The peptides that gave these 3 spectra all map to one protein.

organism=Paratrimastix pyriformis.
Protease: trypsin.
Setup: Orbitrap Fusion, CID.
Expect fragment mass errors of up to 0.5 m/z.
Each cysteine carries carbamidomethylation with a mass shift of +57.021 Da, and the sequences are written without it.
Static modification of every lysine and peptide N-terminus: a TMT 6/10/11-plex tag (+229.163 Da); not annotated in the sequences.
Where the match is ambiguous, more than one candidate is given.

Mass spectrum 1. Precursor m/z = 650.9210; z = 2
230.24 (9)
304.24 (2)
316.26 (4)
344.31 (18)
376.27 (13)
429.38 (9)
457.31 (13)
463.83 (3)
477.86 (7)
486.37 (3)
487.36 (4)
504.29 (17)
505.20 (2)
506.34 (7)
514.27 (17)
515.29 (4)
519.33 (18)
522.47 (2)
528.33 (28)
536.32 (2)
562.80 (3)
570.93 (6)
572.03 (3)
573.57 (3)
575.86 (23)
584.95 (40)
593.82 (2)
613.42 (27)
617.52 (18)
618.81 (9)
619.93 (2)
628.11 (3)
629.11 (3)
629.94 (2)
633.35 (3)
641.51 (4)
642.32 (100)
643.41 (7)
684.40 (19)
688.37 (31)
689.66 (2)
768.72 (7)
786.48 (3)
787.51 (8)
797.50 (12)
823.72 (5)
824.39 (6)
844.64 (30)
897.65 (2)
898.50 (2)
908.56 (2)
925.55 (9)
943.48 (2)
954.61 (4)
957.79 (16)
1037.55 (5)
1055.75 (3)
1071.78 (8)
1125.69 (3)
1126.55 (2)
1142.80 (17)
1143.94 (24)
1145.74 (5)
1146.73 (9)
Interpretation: NLGVAIQK (very strong, 99%)
Peak identities:
ion	m/z
a1	316.26
b1	344.31
y1	376.27
a2	429.38
b2	457.31
y2-NH3	487.36
y2	504.29
y2 isotope	505.20
b3	514.27
b3 isotope	515.29
b4	613.42
y3	617.52
precursor-H2O^2+	642.32
b5	684.40
y4	688.37
y5	787.51
b6	797.50
y6	844.64
b7-NH3	908.56
b7	925.55
y7	957.79

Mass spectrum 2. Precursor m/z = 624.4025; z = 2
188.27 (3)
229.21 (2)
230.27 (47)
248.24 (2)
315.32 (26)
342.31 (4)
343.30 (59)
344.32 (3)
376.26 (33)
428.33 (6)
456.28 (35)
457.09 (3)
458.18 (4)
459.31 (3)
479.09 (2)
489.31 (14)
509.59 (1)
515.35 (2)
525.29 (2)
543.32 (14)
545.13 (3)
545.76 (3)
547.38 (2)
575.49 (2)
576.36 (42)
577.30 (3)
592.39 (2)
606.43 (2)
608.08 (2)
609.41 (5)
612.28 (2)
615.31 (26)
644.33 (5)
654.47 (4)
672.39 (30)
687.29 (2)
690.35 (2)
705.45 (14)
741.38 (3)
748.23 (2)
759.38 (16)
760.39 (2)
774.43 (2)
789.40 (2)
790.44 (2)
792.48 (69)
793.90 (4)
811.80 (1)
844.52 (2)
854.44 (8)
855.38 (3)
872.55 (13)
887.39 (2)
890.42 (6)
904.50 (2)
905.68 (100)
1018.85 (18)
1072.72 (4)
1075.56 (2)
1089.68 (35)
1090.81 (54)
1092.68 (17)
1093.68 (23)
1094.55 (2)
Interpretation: IISESIK (very strong, 99%)
Peak identities:
ion	m/z
a1	315.32
b1	343.30
y1	376.26
a2	428.33
b2	456.28
b2 isotope	457.09
y2	489.31
a3	515.35
b3-H2O	525.29
b3	543.32
y3	576.36
y3 isotope	577.30
precursor-H2O^2+	615.31
a4	644.33
b4-H2O	654.47
b4	672.39
y4	705.45
b5-H2O	741.38
b5	759.38
b5 isotope	760.39
y5-H2O	774.43
y5	792.48
a6	844.52
b6-H2O	854.44
b6-H2O isotope	855.38
b6	872.55
y6	905.68

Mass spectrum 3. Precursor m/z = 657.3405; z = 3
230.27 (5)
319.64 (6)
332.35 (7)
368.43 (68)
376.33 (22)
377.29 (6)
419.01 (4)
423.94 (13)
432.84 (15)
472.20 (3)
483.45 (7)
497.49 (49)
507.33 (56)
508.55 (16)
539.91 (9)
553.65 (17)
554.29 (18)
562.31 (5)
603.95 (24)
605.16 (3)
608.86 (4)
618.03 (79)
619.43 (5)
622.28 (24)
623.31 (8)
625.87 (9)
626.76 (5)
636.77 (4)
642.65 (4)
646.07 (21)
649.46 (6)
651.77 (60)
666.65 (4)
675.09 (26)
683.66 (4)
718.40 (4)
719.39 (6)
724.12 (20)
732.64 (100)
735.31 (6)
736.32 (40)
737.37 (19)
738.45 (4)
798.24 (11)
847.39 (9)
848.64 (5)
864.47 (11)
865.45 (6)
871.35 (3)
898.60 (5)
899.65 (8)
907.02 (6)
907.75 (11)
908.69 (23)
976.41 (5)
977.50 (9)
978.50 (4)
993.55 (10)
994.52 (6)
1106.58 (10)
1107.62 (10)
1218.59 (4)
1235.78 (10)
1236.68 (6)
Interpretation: RFSDEELQNDMK (very strong, 99%)
Peak identities:
ion	m/z
b4^2+	368.43
y1	376.33
y1 isotope	377.29
b5^2+ or y5^2+	432.84
b6^2+	497.49
y2	507.33
b7^2+ or y7^2+	553.65
b8-H2O^2+	608.86
b8^2+	618.03
y3	622.28
y3 isotope	623.31
b9^2+	675.09
b10^2+	732.64
b4	735.31
y4	736.32
y4 isotope	737.37
b11^2+	798.24
b5-NH3 or y5-NH3	847.39
y5 or b5	864.47
y6	977.50
y6 isotope	978.50
b6	993.55
b6 isotope	994.52
y7 or b7	1106.58
y8-NH3	1218.59

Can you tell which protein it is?
Uncharacterized protein (PAPYR_829, A0ABQ8UW42).

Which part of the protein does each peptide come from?
IISESIK (96-102), NLGVAIQK (400-407), RFSDEELQNDMK (761-772).

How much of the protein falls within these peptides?
Together they cover 27 out of 898 residues (3%).